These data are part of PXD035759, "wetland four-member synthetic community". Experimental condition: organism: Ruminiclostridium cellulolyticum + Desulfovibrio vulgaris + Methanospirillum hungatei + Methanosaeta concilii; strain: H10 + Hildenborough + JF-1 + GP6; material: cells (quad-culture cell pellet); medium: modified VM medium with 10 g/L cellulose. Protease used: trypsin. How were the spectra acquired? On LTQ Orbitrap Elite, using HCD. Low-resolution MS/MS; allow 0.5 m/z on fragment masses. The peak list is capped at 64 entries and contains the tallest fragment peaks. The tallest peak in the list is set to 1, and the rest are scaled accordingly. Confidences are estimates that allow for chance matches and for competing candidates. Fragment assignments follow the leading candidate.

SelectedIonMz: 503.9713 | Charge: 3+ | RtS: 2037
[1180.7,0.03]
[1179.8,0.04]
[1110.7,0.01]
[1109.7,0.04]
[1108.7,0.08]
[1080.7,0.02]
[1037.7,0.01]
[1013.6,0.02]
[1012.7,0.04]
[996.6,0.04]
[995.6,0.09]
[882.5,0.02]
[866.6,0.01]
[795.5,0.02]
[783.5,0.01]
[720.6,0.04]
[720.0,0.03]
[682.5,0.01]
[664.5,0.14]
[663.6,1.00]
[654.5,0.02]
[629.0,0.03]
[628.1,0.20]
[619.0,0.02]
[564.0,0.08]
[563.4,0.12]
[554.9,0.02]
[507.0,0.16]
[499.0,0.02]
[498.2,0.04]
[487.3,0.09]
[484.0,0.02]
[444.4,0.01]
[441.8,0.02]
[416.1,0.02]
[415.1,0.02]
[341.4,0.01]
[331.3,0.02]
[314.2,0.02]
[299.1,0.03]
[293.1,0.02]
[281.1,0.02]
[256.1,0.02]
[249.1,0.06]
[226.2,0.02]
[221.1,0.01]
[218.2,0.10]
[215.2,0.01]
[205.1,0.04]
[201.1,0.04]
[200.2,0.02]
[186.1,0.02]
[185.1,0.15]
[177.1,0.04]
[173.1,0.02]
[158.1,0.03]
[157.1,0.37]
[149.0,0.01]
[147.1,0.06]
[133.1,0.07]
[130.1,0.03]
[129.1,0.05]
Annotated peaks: [(663.6, "y12++"), (157.1, "a2+"), (628.1, "y11++"), (507.0, "y9++"), (185.1, "b2+"), (563.4, "y10++"), (218.2, "y2+"), (995.6, "y9-NH3+"), (1108.7, "y10-NH3+"), (147.1, "y1+"), (129.1, "y1-H2O+"), (1179.8, "b11+"), (201.1, "y2-NH3+"), (1109.7, "y10-NH3+ M+1"), (1012.7, "y9+"), (498.2, "b5+"), (996.6, "y9-NH3+ M+1"), (720.0, "y13++"), (1180.7, "b11+ M+1"), (200.2, "y2-H2O+"), (331.3, "y3+"), (314.2, "y3-NH3+"), (1013.6, "y9+ M+1")]
First choice: ALAELPSREVLIAK [99%]
PTMs: none
Chemical formula: C68H120N18O20
Explained intensity: 72%
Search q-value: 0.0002
Neutral mass: 1508.892 Da